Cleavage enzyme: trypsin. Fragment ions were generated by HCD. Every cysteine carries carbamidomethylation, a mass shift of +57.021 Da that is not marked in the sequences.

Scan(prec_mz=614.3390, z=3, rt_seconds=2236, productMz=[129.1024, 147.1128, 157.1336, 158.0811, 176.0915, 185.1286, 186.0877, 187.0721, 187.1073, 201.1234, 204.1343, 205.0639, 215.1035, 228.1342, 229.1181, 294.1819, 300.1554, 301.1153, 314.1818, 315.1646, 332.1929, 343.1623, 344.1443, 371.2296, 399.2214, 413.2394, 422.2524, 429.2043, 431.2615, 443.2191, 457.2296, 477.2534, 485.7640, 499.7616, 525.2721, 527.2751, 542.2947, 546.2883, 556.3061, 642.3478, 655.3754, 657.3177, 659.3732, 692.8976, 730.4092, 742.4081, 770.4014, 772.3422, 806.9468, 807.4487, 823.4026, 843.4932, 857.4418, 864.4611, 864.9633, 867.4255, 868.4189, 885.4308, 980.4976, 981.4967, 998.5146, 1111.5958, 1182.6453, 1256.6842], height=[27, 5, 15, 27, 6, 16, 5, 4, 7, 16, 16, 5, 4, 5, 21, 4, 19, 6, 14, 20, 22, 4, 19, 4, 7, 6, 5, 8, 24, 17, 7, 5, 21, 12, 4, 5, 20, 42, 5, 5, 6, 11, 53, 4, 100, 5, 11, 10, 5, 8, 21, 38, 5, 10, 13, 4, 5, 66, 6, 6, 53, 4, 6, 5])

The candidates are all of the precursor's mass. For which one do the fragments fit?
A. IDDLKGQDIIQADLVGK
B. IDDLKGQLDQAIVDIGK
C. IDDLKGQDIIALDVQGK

IDDLKGQDIIALDVQGK, choice C.

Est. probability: 0.99
Annotated peaks: 730.4092 = y7 | 885.4308 = b8 | 659.3732 = y6 | 998.5146 = b9 | 546.2883 = y5 | 843.4932 = y8 | 129.1024 = y1-H2O | 431.2615 = y4 | 332.1929 = y3 | 229.1181 = b2 | 315.1646 = y3-NH3 | 300.1554 = internal-ALD | 344.1443 = b3 | 443.2191 = b8^2 | 185.1286 = internal-IA | 201.1234 = a2 | 204.1343 = y2 | 157.1336 = internal-IA-CO | 314.1818 = y3-H2O | 864.9633 = y16^2 iso1 | 499.7616 = b9^2 | 770.4014 = b7 | 864.4611 = y16^2 | 807.4487 = y15^2 iso1 | 187.1073 = y2-NH3 | 399.2214 = internal-ALDV | 457.2296 = b4 | 981.4967 = b9-NH3 | 301.1153 = internal-GQD | 413.2394 = internal-DIIA | 1182.6453 = b11 | 980.4976 = b9-H2O | 806.9468 = y15^2 | 186.0877 = internal-GQ | 147.1128 = y1 | 857.4418 = a8 | 228.1342 = internal-VQ | 742.4081 = a7 | 642.3478 = b6 | 422.2524 = y8^2 | 1256.6842 = y12 | 556.3061 = b10^2 | 215.1035 = internal-DV | 867.4255 = b8-H2O | 343.1623 = internal-DVQ | 1111.5958 = b10 | 692.8976 = y13^2